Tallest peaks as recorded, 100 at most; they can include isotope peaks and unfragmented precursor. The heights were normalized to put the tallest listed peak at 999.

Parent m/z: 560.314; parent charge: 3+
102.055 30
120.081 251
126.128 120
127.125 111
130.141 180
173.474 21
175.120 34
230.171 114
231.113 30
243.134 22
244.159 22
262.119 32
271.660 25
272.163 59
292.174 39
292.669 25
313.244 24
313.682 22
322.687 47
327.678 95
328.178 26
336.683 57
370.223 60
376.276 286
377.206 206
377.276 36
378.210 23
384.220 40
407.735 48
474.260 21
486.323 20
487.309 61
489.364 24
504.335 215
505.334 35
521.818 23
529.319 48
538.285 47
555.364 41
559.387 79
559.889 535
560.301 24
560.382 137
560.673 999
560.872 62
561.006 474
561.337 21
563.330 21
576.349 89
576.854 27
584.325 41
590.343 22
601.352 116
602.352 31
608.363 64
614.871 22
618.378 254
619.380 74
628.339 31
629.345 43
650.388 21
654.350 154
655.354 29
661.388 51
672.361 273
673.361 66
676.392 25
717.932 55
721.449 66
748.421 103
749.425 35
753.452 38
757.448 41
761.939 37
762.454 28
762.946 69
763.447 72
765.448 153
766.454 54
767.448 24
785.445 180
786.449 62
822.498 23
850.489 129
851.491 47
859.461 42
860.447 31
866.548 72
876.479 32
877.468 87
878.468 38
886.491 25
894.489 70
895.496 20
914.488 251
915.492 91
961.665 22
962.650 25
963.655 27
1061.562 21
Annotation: 102.055 = immonium E, 120.081 = immonium F, 126.128 = tag reporter, 127.125 = tag reporter, 130.141 = tag reporter, 230.171 = tag ion, 243.134 = internal-IE, 244.159 = y2-17^2, 262.119 = internal-FN, 376.276 = y1, 377.206 = b1, 377.276 = y1 13C, 378.210 = b1 13C, 474.260 = b2, 486.323 = y2-18, 487.309 = y2-17, 504.335 = y2, 505.334 = y2 13C, 538.285 = internal-PPTIE, 601.352 = y3-17, 602.352 = y3-17 13C, 608.363 = b4-64, 618.378 = y3, 619.380 = y3 13C, 654.350 = b4-18, 655.354 = b4-18 13C, 672.361 = b4, 673.361 = b4 13C, 721.449 = b5-64, 748.421 = y4-17, 749.425 = y4-17 13C, 757.448 = a5, 765.448 = y4, 766.454 = y4 13C, 785.445 = b5, 786.449 = b5 13C, 850.489 = b6-64, 851.491 = b6-64 13C, 876.479 = y5-18, 877.468 = y5-17, 878.468 = y5-17 13C, 886.491 = a6, 894.489 = y5, 895.496 = y5 13C, 914.488 = b6, 915.492 = b6 13C, 1061.562 = b7
Best match: [+229.1629]-M[+15.9949]PPTIEFNQK[+229.1629], firm, 99%
Modified residues: a TMT 6/10/11-plex tag on the N-terminus, oxidation on M1 and a TMT 6/10/11-plex tag on K10; Chemical formula: C70[13C]8H125N15[15N]2O21S; Calculated mass: 1677.9166 Da; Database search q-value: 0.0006; Protein match: Protein disulfide-isomerase (PDI, O48949); Residues: 261-270; Organism: Chlamydomonas reinhardtii; Neutral mass: 1677.920 Da

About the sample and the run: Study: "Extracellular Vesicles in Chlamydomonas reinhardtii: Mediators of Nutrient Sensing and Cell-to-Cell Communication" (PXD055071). The origin of the sample is Chlamydomonas reinhardtii. Sample conditions: material: extracellular vesicles from culture medium. The proteins underwent trypsin digestion. Acquisition details: instrument Orbitrap Fusion, fragmentation HCD.